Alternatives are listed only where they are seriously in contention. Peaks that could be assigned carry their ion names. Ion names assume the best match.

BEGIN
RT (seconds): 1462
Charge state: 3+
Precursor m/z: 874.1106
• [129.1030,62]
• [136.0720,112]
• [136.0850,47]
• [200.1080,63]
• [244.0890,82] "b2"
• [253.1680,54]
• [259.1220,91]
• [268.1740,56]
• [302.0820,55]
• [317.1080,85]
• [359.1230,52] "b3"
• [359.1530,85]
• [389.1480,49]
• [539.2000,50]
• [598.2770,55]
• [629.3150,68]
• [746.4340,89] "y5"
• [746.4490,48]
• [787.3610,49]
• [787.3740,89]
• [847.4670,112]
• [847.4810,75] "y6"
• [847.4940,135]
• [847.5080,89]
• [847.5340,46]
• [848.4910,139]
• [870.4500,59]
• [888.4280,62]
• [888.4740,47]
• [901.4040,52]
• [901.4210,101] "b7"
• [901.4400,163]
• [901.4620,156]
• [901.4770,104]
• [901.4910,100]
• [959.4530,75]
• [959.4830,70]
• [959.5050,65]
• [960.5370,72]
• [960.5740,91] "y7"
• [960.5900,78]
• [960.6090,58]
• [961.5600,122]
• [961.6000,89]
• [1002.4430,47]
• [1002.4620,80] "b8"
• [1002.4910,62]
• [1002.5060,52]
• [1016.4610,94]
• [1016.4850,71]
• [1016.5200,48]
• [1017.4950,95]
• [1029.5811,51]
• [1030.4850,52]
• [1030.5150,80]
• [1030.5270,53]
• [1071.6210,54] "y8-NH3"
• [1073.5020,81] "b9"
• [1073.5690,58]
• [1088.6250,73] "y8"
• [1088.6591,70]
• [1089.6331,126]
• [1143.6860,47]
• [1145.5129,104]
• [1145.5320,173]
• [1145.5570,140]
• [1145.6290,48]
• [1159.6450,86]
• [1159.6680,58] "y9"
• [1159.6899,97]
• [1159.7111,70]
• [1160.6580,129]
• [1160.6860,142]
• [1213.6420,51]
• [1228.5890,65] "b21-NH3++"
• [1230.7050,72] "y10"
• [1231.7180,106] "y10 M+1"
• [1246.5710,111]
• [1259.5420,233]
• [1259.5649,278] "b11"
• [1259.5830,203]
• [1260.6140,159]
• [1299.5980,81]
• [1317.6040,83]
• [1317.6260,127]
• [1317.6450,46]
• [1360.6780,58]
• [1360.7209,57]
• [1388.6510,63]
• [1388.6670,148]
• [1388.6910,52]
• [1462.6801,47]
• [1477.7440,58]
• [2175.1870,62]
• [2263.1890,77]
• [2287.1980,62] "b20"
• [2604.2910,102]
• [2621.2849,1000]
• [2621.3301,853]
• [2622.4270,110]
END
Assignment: NEDLRSWTAADMAAQITKRKWE - 90%
Error: +9.0 ppm
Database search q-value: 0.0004

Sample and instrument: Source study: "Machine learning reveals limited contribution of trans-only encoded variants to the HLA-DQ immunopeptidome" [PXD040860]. The sample originates from Homo sapiens. Sample conditions: run type: fraction series; strain: IHW09060; material: HLA-homozygous B lymphoblastoid cells; medium: RPMI with 15% fetal bovine serum and sodium pyruvate; extract: HLA-DQ-bound peptides (SPVL3 antibody affinity eluate); fraction: RP-HPLC fraction 23. Undigested sample; no protease applied. Instrument | TripleTOF 5600.